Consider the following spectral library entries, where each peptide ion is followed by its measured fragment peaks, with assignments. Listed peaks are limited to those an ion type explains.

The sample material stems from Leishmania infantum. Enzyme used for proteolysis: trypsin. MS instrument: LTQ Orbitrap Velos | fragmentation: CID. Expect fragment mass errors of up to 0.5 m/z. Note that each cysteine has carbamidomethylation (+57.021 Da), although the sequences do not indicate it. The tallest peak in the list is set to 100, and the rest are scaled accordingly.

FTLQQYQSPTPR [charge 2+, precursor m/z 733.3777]
(724.72 100) [prec-H2O 2+]
(557.31 97) [y5]
(976.66 64) [y8]
(848.54 53) [y7]
(609.48 47) [y10 2+]
(470.32 47) [y4]
(685.50 44) [y6]
(1104.73 32) [y9]
(977.71 26) [y8 iso1]
(892.56 23) [b7-NH3]
(909.59 23) [b7]
(849.61 23) [y7 iso1]
(618.34 23) [b5]
(558.34 22) [y5 iso1]
(781.51 18) [b6]
(544.02 17) [y9-H2O 2+]
(471.45 16) [y4 iso1]
(891.56 15) [b7-H2O]
(490.33 15) [b4]
(344.42 14) [b3-H2O]
(686.49 13) [y6 iso1]
(996.66 12) [b8]
(1105.71 12) [y9 iso1]
(601.35 12) [b5-NH3]
(272.30 11) [y2]
(619.40 10) [b5 iso1]
(782.49 9) [b6 iso1]
(1217.82 8) [y10]
(997.66 8) [b8 iso1]
(600.49 7) [b5-H2O]
Probability correct: 99%